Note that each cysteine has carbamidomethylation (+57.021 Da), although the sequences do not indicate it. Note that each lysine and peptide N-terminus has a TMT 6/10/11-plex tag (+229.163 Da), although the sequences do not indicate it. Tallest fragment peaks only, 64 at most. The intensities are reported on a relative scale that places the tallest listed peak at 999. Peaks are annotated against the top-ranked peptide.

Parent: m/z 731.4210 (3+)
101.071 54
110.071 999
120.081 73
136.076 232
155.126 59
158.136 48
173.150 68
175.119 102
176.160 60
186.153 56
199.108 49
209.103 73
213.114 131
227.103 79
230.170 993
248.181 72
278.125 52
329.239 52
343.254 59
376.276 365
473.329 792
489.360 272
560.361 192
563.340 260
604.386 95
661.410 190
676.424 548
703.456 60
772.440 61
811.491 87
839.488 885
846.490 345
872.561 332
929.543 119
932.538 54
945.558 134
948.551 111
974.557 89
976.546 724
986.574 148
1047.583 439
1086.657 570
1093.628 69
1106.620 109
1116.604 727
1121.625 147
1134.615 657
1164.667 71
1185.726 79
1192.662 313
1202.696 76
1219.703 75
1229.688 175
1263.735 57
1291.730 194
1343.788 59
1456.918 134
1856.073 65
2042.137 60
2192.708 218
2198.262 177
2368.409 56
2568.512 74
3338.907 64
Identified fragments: immonium H (110.071) | tag ion (230.170) | b_5 (839.488) | y_2 (473.329) | b_8-H2O (1116.604) | b_6 (976.546) | b_8 (1134.615) | b_4 (676.424) | b_7 (1047.583) | y_1 (376.276) | y_6 (846.490) | b_3 (563.340) | immonium Y (136.076) | y_3 (560.361) | y_4 (661.410) | b_9-H2O (1229.688) | y_7 (945.558) | a_6 (948.551) | a_8 (1106.620) | a_5 (811.491) | internal-HA (209.103) | y_5-NH3 (772.440) | immonium Q (101.071)
First choice: YGLIYHASLVGQTSPK, probability 0.99
Chemical formula: C96[13C]8H164N22[15N]2O27
Monoisotopic mass: 2191.2407 Da
Bonds covered: 12 of 15
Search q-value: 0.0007
Protein's organism: Homo sapiens
Measured neutral mass: 2191.241 Da

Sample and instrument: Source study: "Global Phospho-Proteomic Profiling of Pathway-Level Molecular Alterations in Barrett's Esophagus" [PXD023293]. Organism: Homo sapiens. Enzyme used for proteolysis: trypsin. What were the spectra measured on? Q Exactive HF-X. Fragment peaks have been charge-reduced to 1+ wherever their charge could be determined.